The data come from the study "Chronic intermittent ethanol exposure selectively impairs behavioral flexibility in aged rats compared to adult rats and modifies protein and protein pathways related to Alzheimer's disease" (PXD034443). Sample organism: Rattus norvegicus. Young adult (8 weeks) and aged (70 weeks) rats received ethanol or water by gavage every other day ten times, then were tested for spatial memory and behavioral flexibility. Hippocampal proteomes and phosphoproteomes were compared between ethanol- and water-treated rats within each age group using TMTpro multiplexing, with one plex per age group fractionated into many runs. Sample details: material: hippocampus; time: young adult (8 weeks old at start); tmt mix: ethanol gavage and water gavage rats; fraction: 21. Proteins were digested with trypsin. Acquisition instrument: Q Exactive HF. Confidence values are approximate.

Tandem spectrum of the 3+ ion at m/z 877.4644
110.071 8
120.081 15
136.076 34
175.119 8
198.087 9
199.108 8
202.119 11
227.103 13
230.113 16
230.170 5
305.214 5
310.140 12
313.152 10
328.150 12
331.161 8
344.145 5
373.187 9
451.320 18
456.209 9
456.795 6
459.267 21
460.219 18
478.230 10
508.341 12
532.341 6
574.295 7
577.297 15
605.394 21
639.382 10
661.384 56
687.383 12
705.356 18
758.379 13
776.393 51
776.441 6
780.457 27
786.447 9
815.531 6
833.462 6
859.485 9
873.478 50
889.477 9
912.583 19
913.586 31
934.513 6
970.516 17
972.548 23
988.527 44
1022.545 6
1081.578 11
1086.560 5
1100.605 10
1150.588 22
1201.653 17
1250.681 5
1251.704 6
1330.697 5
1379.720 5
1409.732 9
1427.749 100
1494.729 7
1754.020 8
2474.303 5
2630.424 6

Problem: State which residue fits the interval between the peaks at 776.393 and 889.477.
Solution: Observed difference: 113.084. Matching residue: leucine or isoleucine (L/I). Residue mass: 113.084.

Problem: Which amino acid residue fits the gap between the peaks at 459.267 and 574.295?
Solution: Between the peaks lies a gap of 115.028, matching aspartate (D), for which the residue mass is 115.027.

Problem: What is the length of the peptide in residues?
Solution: Peptide length = 25 residues.

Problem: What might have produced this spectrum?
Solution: GTATFVQALQSVPETQVSVLDNGLR
P(correct): 99%

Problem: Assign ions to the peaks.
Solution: 1427.749 -> y13+; 776.393 -> b8+; 873.478 -> y8+; 972.548 -> y9+; 459.267 -> y4+; 705.356 -> b7+; 460.219 -> b5-H2O+; 1201.653 -> y11+; 230.113 -> b3+; 577.297 -> b6+; 120.081 -> F immonium; 227.103 -> PE internal; 758.379 -> b8-H2O+; 687.383 -> y6+; 328.150 -> PET internal; 310.140 -> PET-H2O internal; 202.119 -> a3+; 478.230 -> b5+; 313.152 -> b4-H2O+; 1100.605 -> y10+; 1409.732 -> y13-H2O+; 786.447 -> y7+; 889.477 -> b9+; 456.209 -> PETQ internal; 175.119 -> y1+; 199.108 -> PE-CO internal; 331.161 -> b4+; 574.295 -> y5+; 1330.697 -> y12+; 1086.560 -> b11-H2O+